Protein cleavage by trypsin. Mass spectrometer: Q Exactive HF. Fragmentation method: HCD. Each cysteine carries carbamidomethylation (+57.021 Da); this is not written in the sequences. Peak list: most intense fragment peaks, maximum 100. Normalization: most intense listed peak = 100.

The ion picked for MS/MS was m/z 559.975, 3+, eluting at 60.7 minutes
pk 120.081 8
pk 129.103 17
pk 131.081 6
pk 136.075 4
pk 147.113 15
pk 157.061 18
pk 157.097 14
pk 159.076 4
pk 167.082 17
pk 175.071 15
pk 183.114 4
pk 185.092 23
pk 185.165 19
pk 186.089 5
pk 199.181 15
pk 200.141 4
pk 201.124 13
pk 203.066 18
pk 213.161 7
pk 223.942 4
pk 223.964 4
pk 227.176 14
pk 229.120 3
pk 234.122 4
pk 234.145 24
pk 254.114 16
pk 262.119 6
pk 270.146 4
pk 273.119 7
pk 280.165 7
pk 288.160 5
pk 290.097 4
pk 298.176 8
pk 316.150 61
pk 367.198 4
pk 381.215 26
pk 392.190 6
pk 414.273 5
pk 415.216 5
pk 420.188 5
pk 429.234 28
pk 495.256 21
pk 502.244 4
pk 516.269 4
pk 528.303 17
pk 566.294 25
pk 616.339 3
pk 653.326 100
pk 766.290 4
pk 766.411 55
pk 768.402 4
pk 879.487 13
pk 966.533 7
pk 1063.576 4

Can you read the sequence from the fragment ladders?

With a charge of 3+, the precursor at m/z 559.975 amounts to 1676.903 Da as a neutral molecule.

Reading from the C-terminal end, the y series starts at water plus a proton (19.018):
y1 147.113: +128.095 = K
y2 234.145: +87.032 = S
y3 381.215: +147.070 = F
y4 495.256: +114.041 = N
y5 566.294: +71.038 = A
y6 653.326: +87.032 = S
y7 766.411: +113.085 = L/I
y8 879.487: +113.076 = L/I
y9 966.533: +87.046 = S
y10 1063.576: +97.043 = P
Delta mass, final y ion to intact peptide (MH+): 614.33 = an unresolved gap

Here is the b series, read from the N-terminus and starting from a proton (1.007):
b2 203.066: +202.059 = perhaps A + M, or D + S (order unknown)
b3 316.150: +113.084 = L/I
b4 429.234: +113.084 = L/I
b5 528.303: +99.069 = V

Across the two ladders, b 528.303 to the complement of y 1063.576: 87.04 = S

Result: {202.059}LLVSPSLLSANFSK, incomplete where a mass is shown. I and L are not distinguished.

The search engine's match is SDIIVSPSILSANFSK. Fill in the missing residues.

- SD: calculated 202.059, observed 202.059
The whole peptide comes to 1676.899 Da, against 1676.903 measured.

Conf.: near certain, 99%
Fragment matches: 147.113 = y1, 234.145 = y2, 381.215 = y3, 495.256 = y4, 566.294 = y5, 653.326 = y6, 766.411 = y7, 879.487 = y8, 966.533 = y9, 1063.576 = y10, 203.066 = b2, 316.150 = b3, 429.234 = b4, 528.303 = b5, 129.103 = y1-H2O, 616.339 = y12-H2O^2+, 175.071 = a2, 131.081 = int(SA-CO), 157.097 = int(SP-CO), 159.076 = int(SA), 167.082 = int(SP-H2O), 183.114 = int(SI-H2O), 185.092 = int(SP), 185.165 = int(IV-CO), 186.089 = int(AN), 199.181 = int(II-CO), 201.124 = int(SI), 213.161 = int(IV), 227.176 = int(II), 229.120 = int(DI), 234.122 = int(NF-CO), 262.119 = int(NF), 273.119 = int(SAN), 280.165 = int(PSI-H2O), 298.176 = int(PSI), 420.188 = int(SANF), 120.081 = imm F